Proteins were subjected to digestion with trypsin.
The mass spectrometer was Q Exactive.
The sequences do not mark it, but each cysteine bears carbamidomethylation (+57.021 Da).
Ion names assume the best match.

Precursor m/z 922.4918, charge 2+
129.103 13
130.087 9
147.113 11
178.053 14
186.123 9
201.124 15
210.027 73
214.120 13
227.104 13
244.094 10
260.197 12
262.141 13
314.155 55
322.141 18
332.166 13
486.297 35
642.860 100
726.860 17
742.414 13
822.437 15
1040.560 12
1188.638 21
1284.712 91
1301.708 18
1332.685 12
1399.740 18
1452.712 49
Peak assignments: [(642.860, "y11 2+"), (1284.712, "y11"), (314.155, "b3-H2O"), (1399.740, "y12"), (822.437, "y14 2+"), (201.124, "b2"), (262.141, "y2"), (129.103, "y1-H2O"), (332.166, "b3"), (1040.560, "b9"), (147.113, "y1"), (244.094, "internal-QD"), (130.087, "y1-NH3")]
Best match: VTMLDPNIRPGFIQDK
Estimated probability: 0.90
Mods: none | Calculated mass: 1842.9662 Da | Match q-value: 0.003 | Neutral mass: 1842.969 Da | Stretches of unproven order: V1-T2, P6-R9, P10-Q14
Probable co-eluting peptide: VADQKLDAFIAANPELK, charge 2, m/z 922.00; its peaks: y2 260.197, y4 486.297, y7 742.414, y11 1188.638, y12 1301.708